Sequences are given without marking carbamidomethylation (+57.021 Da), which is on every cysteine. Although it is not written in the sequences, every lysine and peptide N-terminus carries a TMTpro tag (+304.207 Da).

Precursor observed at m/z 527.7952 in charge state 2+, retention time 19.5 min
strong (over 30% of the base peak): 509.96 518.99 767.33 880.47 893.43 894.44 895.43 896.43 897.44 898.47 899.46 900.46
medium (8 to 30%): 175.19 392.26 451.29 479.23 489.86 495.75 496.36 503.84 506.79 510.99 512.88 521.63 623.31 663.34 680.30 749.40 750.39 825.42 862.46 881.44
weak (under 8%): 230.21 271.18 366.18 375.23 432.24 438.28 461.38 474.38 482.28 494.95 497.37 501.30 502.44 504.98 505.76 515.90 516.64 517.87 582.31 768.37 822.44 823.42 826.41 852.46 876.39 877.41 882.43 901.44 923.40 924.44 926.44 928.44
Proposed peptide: SSGSGSLR - 99%
Modified residues: only the fixed ones
Elemental formula: C36[13C]7H76N12[15N]2O16
Calculated mass: 1053.5739 Da
Mass error: +1.8 ppm
Order not shown by the fragments: G3-S4
Identified fragments: 518.99 = prec-H2O 2+, 767.33 = b6, 880.47 = b7, 663.34 = y7, 749.40 = b6-H2O, 451.29 = a2, 175.19 = y1, 680.30 = b5, 862.46 = b7-H2O, 392.26 = b1, 750.39 = b6-H2O isotope, 479.23 = b2, 881.44 = b7 isotope, 623.31 = b4, 375.23 = y3, 852.46 = a7, 501.30 = y5-H2O, 271.18 = y2-NH3, 432.24 = y4, 461.38 = b2-H2O, 768.37 = b6 isotope

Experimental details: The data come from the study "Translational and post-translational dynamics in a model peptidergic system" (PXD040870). The sample was obtained from Rattus norvegicus. Recorded for this sample: strain: Sprague Dawley; material: supraoptic nucleus (neuronal cell bodies); group: treatments mixed within TMT plex: control and 48 h water deprivation; fraction: 12. Proteins were subjected to digestion with trypsin. Spectra were acquired by CID fragmentation; the instrument was Orbitrap Fusion Lumos. Expect fragment mass errors of up to 0.5 m/z.